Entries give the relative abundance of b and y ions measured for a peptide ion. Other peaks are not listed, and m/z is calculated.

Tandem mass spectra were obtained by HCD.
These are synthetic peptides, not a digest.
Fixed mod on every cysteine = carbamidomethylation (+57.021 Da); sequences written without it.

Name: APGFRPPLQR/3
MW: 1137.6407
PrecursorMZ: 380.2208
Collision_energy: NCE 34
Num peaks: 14
169.10 3 b2
175.12 32 y1
226.12 1 b3
257.16 2 y4 2+
303.18 7 y2
305.69 9 y5 2+
362.20 3 b7 2+
383.74 3 y6 2+
416.26 6 y3
457.27 7 y7 2+
485.78 100 y8 2+
513.31 11 y4
534.31 13 y9 2+
610.37 48 y5

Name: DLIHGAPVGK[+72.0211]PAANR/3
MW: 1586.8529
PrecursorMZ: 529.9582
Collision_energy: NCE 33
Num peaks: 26
175.12 9 y1
229.12 1 b2
240.13 3 b4 2+
264.65 18 y5 2+
289.16 1 y2
304.16 1 b6 2+
352.69 1 b7 2+
360.20 6 y3
364.71 1 y6 2+
402.22 1 b8 2+
431.24 14 y4
479.26 7 b4
491.28 1 y9 2+
528.29 100 y5
530.79 1 b10 2+
536.28 11 b5
579.32 5 b11 2+
607.32 34 b6
680.38 1 y13 2+
704.37 1 b7
728.40 1 y6
785.43 6 y7
803.44 5 b8
860.46 5 b9
884.49 1 y8
1060.58 3 b10

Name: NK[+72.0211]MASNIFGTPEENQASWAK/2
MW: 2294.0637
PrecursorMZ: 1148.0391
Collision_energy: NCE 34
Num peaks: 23
147.11 8 y1
218.15 10 y2
315.17 100 b2
404.23 6 y3
446.21 36 b3
491.26 13 y4
517.24 21 b4
562.30 12 y5
604.28 5 b5
690.36 6 y6
718.32 5 b6
804.40 11 y7
831.40 11 b7
933.44 7 y8
1062.49 2 y9
1159.54 48 y10
1260.59 6 y11
1317.61 23 y12
1464.68 25 y13
1577.76 5 y14
1691.80 2 y15
1778.83 3 y16
1849.87 2 y17

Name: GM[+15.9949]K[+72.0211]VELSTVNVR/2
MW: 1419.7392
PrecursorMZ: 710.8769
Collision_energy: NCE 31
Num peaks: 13
175.12 68 y1
205.06 11 b2
274.19 5 y2
338.19 26 y6 2+
405.18 100 b3
467.73 2 b8 2+
487.30 7 y4
504.25 13 b4
675.38 34 y6
788.46 29 y7
917.51 21 y8
1016.57 32 y9
1216.69 26 y10

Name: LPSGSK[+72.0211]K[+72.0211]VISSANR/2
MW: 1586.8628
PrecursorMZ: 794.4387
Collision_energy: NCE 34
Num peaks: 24
175.12 48 y1
211.14 22 b2
289.16 7 y2
298.18 8 b3
355.20 10 b4
360.20 10 y3
442.23 4 b5
447.23 27 y4
534.26 82 y5
573.83 4 y9 2+
617.34 3 y10 2+
642.35 4 b6
647.35 82 y6
737.90 100 y13 2+
746.42 74 y7
842.46 11 b7
941.53 20 b8
946.53 79 y8
1054.61 6 b9
1146.65 32 y9
1233.68 25 y10
1290.70 52 y11
1377.73 92 y12
1474.79 12 y13